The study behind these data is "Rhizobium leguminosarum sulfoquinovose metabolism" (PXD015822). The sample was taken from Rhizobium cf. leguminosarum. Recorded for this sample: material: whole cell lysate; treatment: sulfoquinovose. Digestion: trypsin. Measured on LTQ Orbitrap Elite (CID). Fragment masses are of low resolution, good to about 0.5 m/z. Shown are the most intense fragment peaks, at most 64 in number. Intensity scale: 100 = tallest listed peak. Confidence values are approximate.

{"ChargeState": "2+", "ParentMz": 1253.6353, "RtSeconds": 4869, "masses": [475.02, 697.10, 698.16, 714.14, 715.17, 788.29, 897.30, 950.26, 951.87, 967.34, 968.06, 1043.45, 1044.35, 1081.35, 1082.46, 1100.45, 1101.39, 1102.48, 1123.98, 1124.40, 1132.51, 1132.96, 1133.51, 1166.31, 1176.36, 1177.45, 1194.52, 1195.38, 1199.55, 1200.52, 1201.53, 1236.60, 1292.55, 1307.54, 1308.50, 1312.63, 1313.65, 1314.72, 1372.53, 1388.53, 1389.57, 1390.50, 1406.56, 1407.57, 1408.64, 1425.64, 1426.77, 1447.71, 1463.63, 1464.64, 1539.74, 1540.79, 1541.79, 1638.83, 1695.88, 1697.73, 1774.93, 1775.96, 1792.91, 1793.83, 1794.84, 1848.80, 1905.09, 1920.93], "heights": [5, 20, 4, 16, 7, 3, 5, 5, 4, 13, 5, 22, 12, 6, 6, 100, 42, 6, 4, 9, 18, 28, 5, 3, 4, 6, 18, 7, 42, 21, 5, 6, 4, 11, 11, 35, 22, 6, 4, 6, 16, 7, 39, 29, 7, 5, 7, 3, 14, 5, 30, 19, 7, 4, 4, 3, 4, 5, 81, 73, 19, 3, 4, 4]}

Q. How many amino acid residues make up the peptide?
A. Number of residues: 26.

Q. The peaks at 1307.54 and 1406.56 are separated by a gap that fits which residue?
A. The peaks are 99.02 apart, matching valine (V) with residue mass 99.07.

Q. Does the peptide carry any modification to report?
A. The answer is no.

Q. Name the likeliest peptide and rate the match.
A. AGNPDMQPGVNIIVGPGTEAIAAEGK 0.99

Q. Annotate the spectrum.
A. y12 = 1100.45; y19 = 1792.91; y19 13C = 1793.83; y12 13C = 1101.39; y13 = 1199.55; b14 = 1406.56; y14 = 1312.63; y16 = 1539.74; b14 13C = 1407.57; y23++ = 1132.96; y11 = 1043.45; y14 13C = 1313.65; y13 13C = 1200.52; b7-NH3 = 697.10; y16 13C = 1540.79; b12 = 1194.52; b14-NH3 = 1389.57; b7 = 714.14; b15 = 1463.63; b10 = 967.34; y11 13C = 1044.35; b13 13C = 1308.50; b13 = 1307.54; b12 13C = 1195.38; b14-NH3 13C = 1390.50; b7 13C = 715.17; y12-H2O = 1082.46; b14-H2O = 1388.53; b11 = 1081.35; b12-NH3 = 1177.45; b15 13C = 1464.64; b10-NH3 = 950.26; y15 = 1425.64; y5 = 475.02; y19-NH3 = 1775.96; y20 = 1920.93; b12-H2O = 1176.36; y19-H2O = 1774.93; b7-NH3 13C = 698.16; y17 = 1638.83; y18 = 1695.88; y8 = 788.29

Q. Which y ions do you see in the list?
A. y5, y8, y11, y12, y13, y14, y15, y16, y17, y18, y19, y20 and y23.

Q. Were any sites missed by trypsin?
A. Missed sites: 0.